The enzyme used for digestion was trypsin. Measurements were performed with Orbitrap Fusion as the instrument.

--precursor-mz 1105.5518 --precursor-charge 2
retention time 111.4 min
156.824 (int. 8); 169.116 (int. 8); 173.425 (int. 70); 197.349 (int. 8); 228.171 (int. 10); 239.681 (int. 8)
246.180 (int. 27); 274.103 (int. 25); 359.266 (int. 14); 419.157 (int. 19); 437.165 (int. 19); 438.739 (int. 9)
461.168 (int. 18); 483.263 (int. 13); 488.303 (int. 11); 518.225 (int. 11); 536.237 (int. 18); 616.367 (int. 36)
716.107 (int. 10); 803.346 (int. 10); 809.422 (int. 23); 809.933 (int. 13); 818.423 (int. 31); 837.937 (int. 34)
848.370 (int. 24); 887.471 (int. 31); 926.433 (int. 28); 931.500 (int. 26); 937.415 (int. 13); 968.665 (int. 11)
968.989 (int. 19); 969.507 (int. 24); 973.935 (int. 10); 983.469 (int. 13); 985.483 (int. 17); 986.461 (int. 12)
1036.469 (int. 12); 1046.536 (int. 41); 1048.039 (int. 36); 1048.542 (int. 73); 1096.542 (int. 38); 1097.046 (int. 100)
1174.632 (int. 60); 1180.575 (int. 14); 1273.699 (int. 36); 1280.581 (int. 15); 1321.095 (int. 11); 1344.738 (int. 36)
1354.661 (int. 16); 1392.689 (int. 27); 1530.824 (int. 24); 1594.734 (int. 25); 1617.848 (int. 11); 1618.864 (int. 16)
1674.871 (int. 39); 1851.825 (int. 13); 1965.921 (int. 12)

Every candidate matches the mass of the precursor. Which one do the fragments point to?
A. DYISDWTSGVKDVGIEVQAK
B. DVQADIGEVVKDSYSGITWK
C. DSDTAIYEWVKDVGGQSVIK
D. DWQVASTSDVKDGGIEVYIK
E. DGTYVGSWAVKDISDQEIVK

E = DGTYVGSWAVKDISDQEIVK. A count of matched b and y ions gives 1 for A, 1 for B, 4 for C, 1 for D and 27 for E.

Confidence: 99%
Fragment matches: 246.180 (y2) | 359.266 (y3) | 488.303 (y4) | 616.367 (y5) | 818.423 (y7) | 931.500 (y8) | 1046.536 (y9) | 1174.632 (y10) | 1273.699 (y11) | 1344.738 (y12) | 1530.824 (y13) | 1617.848 (y14) | 809.422 (y14++) | 1674.871 (y15) | 837.937 (y15++) | 887.471 (y16++) | 968.989 (y17++) | 1048.039 (y19++) | 274.103 (b3) | 437.165 (b4) | 536.237 (b5) | 937.415 (b9) | 1036.469 (b10) | 1392.689 (b13) | 1594.734 (b15) | 1851.825 (b17) | 926.433 (b17++) | 228.171 (y2-H2O) | 419.157 (b4-H2O) | 518.225 (b5-H2O) | 848.370 (b8-H2O) | 1096.542 (prec-H2O++) | 1097.046 (prec-NH3++) | 1048.542 (y19++ isotope) | 1618.864 (y14 isotope)